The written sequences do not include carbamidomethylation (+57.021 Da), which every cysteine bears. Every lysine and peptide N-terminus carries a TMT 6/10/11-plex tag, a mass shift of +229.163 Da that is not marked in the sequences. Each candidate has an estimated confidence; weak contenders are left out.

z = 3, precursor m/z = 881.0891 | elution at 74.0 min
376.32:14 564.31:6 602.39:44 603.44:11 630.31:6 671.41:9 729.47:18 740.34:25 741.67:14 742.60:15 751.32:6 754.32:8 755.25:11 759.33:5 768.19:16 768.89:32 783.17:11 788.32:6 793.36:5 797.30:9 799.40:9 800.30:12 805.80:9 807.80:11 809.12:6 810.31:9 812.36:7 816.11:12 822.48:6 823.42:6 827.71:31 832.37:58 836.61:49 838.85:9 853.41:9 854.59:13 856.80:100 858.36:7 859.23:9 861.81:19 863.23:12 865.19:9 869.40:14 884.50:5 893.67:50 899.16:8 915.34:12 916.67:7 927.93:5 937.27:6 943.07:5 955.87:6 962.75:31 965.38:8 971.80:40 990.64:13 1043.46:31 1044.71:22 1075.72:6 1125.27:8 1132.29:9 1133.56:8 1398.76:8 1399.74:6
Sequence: LSEAVWQPEEHYSSS(+79.97)PEK
Match confidence: medium, 80%
Close rivals: LSEAVWQPEEHYS(+79.97)SSPEK (very low, 10%); LSEAVWQPEEHYSS(+79.97)SPEK (very low, 5%)
Positional isomers that this scan does not fully resolve.
Species: Homo sapiens | Observed mass: 2640.245 Da
Marked peaks, taking the likeliest candidate:
376.32	y(1)
602.39	y(3)
603.44	y(3) iso1
630.31	b(4)
671.41	y(4)-H3PO4
729.47	b(5)
759.33	b(11)-H2O²⁺
800.30	y(11)²⁺
884.50	b(13)-H2O²⁺
893.67	b(13)²⁺
915.34	b(6)
927.93	b(14)-H2O²⁺
937.27	b(14)²⁺
971.80	b(15)-H3PO4²⁺
1043.46	b(7)
1133.56	b(17)²⁺
1398.76	b(10)
1399.74	b(10) iso1

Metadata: The sample material stems from Homo sapiens. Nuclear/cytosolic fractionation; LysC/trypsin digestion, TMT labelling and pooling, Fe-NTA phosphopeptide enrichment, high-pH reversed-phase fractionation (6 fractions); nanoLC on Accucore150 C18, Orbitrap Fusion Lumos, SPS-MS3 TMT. Conditions of this sample: strain: HEK293T; material: cells; extract: phosphopeptide enrichment (Fe-NTA); fraction: 5. Protease used: trypsin. Instrument = Orbitrap Fusion Lumos; fragmentation = CID. Expect fragment mass errors of up to 0.5 m/z.